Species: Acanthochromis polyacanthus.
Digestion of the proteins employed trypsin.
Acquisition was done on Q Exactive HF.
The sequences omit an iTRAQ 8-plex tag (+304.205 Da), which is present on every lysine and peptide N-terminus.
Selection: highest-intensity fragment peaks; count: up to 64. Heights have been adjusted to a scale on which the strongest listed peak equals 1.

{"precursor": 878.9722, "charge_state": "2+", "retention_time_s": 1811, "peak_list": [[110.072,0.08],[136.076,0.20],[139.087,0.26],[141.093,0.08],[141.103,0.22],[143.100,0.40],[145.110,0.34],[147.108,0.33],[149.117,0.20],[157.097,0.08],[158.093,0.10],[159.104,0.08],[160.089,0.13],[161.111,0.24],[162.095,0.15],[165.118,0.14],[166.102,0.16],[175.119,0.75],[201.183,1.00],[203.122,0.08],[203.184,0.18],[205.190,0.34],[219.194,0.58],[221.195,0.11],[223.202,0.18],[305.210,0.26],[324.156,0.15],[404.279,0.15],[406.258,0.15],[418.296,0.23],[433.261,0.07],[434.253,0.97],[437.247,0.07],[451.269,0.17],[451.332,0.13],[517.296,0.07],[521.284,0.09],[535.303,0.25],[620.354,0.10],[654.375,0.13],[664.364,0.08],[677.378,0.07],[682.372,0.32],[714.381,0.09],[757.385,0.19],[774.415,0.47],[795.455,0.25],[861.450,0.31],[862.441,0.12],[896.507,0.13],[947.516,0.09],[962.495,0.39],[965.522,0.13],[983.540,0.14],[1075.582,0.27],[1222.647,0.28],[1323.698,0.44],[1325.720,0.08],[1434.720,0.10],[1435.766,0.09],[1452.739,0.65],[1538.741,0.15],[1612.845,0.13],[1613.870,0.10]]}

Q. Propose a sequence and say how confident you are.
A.
  ETFLTSPPELYR | 99%

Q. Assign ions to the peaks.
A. {"175.119": "y1", "451.269": "y3", "774.415": "y6", "861.450": "y7", "962.495": "y8", "1075.582": "y9", "1222.647": "y10", "1323.698": "y11", "434.253": "b1", "535.303": "b2", "682.372": "b3", "795.455": "b4", "896.507": "b5", "983.540": "b6", "158.093": "y1-NH3", "757.385": "y6-NH3", "517.296": "b2-H2O", "664.364": "b3-H2O", "965.522": "b6-H2O", "406.258": "a1", "654.375": "a3", "324.156": "PPE internal", "136.076": "Imm-Y", "305.210": "intact tag"}

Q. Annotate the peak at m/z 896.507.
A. Peak m/z 896.507 -> b5: the first 5 residues (ETFLT), charge 1+.

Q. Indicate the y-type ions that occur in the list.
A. y1, y3, y6, y7, y8, y9, y10 and y11.

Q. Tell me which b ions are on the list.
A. b1, b2, b3, b4, b5 and b6.